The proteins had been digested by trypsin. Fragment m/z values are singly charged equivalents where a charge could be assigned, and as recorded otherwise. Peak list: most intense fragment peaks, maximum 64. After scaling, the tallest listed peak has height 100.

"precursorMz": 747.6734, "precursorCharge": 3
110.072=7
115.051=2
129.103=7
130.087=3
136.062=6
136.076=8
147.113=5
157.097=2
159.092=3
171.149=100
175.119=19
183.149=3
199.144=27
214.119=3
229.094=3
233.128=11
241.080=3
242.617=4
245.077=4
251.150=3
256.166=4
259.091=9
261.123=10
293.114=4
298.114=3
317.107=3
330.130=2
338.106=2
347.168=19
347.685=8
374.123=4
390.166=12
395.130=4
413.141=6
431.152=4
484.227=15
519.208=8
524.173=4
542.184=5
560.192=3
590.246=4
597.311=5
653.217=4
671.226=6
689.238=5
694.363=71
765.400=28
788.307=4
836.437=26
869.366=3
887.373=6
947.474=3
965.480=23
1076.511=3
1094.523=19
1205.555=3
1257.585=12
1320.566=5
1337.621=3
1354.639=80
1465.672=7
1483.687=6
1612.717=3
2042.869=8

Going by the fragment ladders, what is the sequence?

The precursor ion (m/z 747.6734, charge 3+) has a neutral mass of 2239.998 Da.

The y ions, taken from the C-terminus, build up from water plus a proton (19.018):
y1 175.119: +156.101 = R
y3 347.168: +172.049 = a gap consistent with D + G
y4 484.227: +137.059 = H
y5 597.311: +113.084 = L/I
y6 694.363: +97.052 = P
y7 765.400: +71.037 = A
y8 836.437: +71.037 = A
y9 965.480: +129.043 = E
y10 1094.523: +129.043 = E
y11 1257.585: +163.062 = Y
y12 1354.639: +97.054 = P
y13 1483.687: +129.048 = E
y14 1612.717: +129.030 = E
y ion 2042.869: +430.152 = a gap (residues unknown)
Final y -> MH+: 198.14 = perhaps V + V

b ions, from the N-terminus, starting at a proton (1.007):
b2 199.144: +198.137 = perhaps V + V
b3 256.166: +57.022 = G
b ion 887.373: +631.207 = a gap (residues unknown)

b 256.166 plus y 1612.717 differs from the neutral mass plus two protons by 373.13 = a gap (residues unknown)

Putting the steps together: (198.137 Da)G(373.13 Da)EEPYEEAAPLH(172.049 Da)R. This is not a full sequence. Any L could be I.

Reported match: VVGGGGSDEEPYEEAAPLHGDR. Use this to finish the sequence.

VV weighs 198.137, for the gap of 198.137.
GGGSD weighs 373.123, for the gap of 373.13.
GD weighs 172.048, for the gap of 172.049.
Total: 2239.998 Da calculated, 2239.998 Da from the precursor.

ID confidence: secure
Matched peaks: 110.072 immonium H, 115.051 int. GG, 129.103 int. VG-CO, 136.076 immonium Y, 157.097 int. VG, 171.149 a2, 175.119 y1, 199.144 b2, 214.119 int. VGG, 229.094 int. GGGG, 233.128 int. PY-CO, 241.080 int. EE-H2O, 242.617 y4^2, 245.077 int. DE, 251.150 int. LH, 256.166 b3, 259.091 int. EE, 261.123 int. PY, 293.114 int. YE, 317.107 int. GGSD, 330.130 int. EEA, 347.168 y3, 347.685 y6^2, 390.166 int. EPY, 484.227 y4, 519.208 int. EEPY, 590.246 int. PYEEA, 597.311 y5, 694.363 y6, 765.400 y7, 836.437 y8, 869.366 b10-H2O, 887.373 b10, 947.474 y9-H2O, 965.480 y9, 1076.511 y10-H2O, 1094.523 y10, 1257.585 y11, 1337.621 y12-NH3, 1354.639 y12, 1465.672 y13-H2O, 1483.687 y13, 1612.717 y14, 2042.869 y20